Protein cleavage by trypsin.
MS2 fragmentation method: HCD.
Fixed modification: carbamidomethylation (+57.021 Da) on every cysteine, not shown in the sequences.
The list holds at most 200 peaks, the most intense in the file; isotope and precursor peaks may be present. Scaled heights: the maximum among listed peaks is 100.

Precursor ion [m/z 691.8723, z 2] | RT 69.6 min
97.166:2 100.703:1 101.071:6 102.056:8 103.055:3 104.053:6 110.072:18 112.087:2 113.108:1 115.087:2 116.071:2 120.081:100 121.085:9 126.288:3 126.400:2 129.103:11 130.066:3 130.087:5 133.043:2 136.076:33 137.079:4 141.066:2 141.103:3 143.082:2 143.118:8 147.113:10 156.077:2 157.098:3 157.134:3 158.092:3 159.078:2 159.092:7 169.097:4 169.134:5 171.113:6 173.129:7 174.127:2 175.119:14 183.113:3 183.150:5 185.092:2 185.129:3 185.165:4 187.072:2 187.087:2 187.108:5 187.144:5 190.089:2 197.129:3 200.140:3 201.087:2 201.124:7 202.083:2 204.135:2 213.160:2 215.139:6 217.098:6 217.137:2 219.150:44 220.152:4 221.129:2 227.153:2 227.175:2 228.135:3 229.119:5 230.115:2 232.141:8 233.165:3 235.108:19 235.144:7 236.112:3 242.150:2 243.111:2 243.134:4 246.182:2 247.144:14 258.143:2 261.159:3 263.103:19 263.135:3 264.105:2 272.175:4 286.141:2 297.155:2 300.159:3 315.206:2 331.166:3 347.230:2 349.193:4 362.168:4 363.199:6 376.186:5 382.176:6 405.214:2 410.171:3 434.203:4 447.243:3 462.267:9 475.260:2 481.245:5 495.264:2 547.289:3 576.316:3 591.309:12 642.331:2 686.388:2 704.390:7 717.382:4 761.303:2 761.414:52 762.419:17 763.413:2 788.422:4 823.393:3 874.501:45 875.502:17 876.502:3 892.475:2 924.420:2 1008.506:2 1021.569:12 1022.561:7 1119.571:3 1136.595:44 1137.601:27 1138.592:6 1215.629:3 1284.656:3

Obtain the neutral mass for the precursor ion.
1381.730 Da, from (m/z − 1.00728) × 2.

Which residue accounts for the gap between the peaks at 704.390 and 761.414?
The interval measures 57.024 and matches glycine (G), residue mass 57.021.

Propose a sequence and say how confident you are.
VFN(deam)FLGLEVSTR
Assignment confidence: confident

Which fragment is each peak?
imm. E (102.056); imm. R-NH3 (112.087); imm. F (120.081); imm. F M+1 (121.085); internal LG-CO (143.118); y1-NH3 (158.092); internal VS-H2O (169.097); internal LG (171.113); y1 (175.119); internal VS (187.108); internal EV-CO (201.124); internal LE-CO (215.139); a2 (219.150); a2 M+1 (220.152); internal EV (229.119); internal FL-CO (233.165); internal FN(deam)-CO (235.108); internal FN(deam)-CO M+1 (236.112); internal LE (243.134); b2 (247.144); internal FL (261.159); internal FN(deam) (263.103); internal FN(deam) M+1 (264.105); b3 (362.168); y3 (363.199); internal N(deam)FL (376.186); internal FN(deam)F (410.171); y4 (462.267); y5 (591.309); y11++ (642.331); y6-H2O (686.388); y6 (704.390); y7 (761.414); y7 M+1 (762.419); y8 (874.501); y8 M+1 (875.502); y8 M+2 (876.502); y9 (1021.569); y10-NH3 (1119.571); y10 (1136.595); y10 M+1 (1137.601)